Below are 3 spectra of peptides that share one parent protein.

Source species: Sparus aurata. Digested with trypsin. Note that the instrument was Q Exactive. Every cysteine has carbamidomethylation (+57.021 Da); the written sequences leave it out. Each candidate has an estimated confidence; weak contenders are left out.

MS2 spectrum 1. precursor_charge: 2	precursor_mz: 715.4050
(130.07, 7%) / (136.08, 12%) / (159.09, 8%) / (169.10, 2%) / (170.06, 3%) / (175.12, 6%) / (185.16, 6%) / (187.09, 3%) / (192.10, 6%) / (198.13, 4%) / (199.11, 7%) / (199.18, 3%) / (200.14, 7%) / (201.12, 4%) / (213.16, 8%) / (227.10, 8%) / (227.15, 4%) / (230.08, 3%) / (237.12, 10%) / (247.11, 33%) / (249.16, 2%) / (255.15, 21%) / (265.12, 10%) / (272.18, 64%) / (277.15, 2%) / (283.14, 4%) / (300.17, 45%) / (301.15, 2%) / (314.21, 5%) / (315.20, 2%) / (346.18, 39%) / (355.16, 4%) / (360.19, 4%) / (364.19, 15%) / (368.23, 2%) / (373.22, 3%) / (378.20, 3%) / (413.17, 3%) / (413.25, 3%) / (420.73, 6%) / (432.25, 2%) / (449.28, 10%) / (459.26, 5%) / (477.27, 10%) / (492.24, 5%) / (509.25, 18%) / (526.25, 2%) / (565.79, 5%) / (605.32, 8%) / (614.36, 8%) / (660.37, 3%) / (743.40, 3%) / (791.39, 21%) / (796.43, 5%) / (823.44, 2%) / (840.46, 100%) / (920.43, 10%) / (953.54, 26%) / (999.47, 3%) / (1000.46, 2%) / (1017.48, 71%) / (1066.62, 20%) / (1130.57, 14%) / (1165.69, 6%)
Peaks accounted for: 175.12 -> y1+ +R, 373.22 -> y3+ +TP, 614.36 -> y5+ +QL, 743.40 -> y6+ +E, 840.46 -> y7+ +P, 420.73 -> y7++, 953.54 -> y8+ +I, 1066.62 -> y9+ +I, 1165.69 -> y10+ +V, 265.12 -> b2+ +YT, 364.19 -> b3+ +V, 477.27 -> b4+ +I, 823.44 -> y7-NH3+, 247.11 -> b2-H2O+, 346.18 -> b3-H2O+, 459.26 -> b4-H2O+, 237.12 -> a2+, 449.28 -> a4+, 185.16 -> internal VI-CO, 199.11 -> internal TP, 201.12 -> internal TV, 213.16 -> internal VI, 227.10 -> internal PE, 314.21 -> internal TVI, 355.16 -> internal PEQ, 136.08 -> imm Y
Sequence: YTVIIPEQLTPR
ID confidence: 99%
Lower-ranked matches: n/a

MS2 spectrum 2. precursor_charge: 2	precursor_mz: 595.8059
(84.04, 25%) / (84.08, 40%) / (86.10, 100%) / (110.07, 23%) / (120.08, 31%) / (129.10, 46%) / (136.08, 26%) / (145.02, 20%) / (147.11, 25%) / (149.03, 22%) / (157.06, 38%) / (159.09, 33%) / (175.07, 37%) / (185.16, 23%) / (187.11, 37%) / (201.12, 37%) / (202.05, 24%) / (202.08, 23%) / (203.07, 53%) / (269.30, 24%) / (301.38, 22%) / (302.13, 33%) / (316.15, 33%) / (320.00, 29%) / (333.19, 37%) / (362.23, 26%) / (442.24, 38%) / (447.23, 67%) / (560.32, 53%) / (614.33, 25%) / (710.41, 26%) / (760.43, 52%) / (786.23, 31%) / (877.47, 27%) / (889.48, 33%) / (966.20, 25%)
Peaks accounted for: 147.11 -> y1+ +K, 333.19 -> y2+ +W, 447.23 -> y3+ +N, 560.32 -> y4+ +L, 760.43 -> y6+ +SI, 889.48 -> y7+ +E, 203.07 -> b2+ +SD, 302.13 -> b3+ +V, 129.10 -> y1-H2O+, 175.07 -> a2+, 201.12 -> internal SI, 316.15 -> internal VES, 84.04 -> imm E-H2O, 84.08 -> imm K-NH3, 86.10 -> imm L/I, 159.09 -> imm W
Sequence: SDVESILNWK
ID confidence: 99%
Lower-ranked matches: n/a

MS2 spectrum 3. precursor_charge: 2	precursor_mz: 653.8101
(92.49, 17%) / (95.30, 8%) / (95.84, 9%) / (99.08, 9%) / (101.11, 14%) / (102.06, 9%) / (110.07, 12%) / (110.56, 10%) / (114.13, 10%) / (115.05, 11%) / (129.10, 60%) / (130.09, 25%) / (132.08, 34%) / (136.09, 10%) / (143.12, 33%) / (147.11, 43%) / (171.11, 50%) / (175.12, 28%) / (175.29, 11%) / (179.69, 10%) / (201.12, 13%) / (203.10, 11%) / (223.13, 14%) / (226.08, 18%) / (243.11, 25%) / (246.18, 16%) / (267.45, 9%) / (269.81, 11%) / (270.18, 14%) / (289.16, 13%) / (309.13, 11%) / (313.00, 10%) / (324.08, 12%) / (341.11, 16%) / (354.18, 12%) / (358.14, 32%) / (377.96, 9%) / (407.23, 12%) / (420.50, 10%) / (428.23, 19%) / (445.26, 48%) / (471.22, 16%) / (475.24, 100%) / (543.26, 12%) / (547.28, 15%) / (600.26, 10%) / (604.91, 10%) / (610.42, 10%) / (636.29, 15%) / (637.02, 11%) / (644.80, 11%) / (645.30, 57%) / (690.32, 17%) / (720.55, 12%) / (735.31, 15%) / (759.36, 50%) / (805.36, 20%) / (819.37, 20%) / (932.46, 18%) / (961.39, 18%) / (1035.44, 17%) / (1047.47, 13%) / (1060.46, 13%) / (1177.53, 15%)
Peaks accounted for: 175.12 -> y1+ +R, 289.16 -> y2+ +N, 445.26 -> y3+ +R, 354.18 -> y5++ +FD, 475.24 -> y7++ +LE, 243.11 -> b2+ +NQ, 358.14 -> b3+ +D, 471.22 -> b4+ +L, 600.26 -> b5+ +E, 428.23 -> y3-NH3+, 543.26 -> y4-NH3+, 819.37 -> y6-NH3+, 932.46 -> y7-NH3+, 1047.47 -> y8-NH3+, 226.08 -> b2-NH3+, 341.11 -> b3-NH3+, 644.80 -> p-H2O++, 645.30 -> p-NH3++, 102.06 -> imm E
Sequence: NQDLEFDRNR
ID confidence: 99%
Lower-ranked matches: n/a

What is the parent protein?
Cytoplasmic aconitate hydratase (ACO1, A0A671UBX0).

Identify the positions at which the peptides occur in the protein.
SDVESILNWK (62-71), NQDLEFDRNR (162-171), YTVIIPEQLTPR (855-866).

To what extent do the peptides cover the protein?
A total of 32 of 910 residues (4%).